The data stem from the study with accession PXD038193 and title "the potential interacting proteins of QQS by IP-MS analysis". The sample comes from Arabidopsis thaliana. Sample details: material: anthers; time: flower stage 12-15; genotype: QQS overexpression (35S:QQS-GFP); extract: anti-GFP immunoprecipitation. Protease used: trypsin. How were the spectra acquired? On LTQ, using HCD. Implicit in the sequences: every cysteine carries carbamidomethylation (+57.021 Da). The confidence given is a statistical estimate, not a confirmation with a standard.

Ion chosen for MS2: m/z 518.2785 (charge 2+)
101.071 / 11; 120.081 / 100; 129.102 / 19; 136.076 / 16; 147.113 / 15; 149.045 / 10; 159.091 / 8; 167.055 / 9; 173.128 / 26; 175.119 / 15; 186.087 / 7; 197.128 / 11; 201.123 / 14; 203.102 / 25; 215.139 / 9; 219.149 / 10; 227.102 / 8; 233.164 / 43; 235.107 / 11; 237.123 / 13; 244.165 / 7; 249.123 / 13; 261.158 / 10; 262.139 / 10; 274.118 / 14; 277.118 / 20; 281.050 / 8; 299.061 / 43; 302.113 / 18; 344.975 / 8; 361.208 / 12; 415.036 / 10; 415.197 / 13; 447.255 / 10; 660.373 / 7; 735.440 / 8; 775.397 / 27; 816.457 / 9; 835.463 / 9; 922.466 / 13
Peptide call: LFDWLVDK (prob. 90%) / LFDWIVDK (prob. 5%)
Modified residues: none
Elemental formula: C51H74N10O13
Calculated mass: 1034.5437 Da
Precursor mass error: -1.2 ppm
Backbone bonds with an ion: 6 of 7
Observed mass: 1034.542 Da
Ions assigned (best match): 147.113 [y1 +K], 262.139 [y2 +D], 361.208 [y3 +V], 660.373 [y5 +WL], 775.397 [y6 +D], 922.466 [y7 +F], 261.158 [b2 +LF], 129.102 [y1-H2O], 233.164 [a2], 415.197 [internal-DWL], 120.081 [immonium F], 159.091 [immonium W]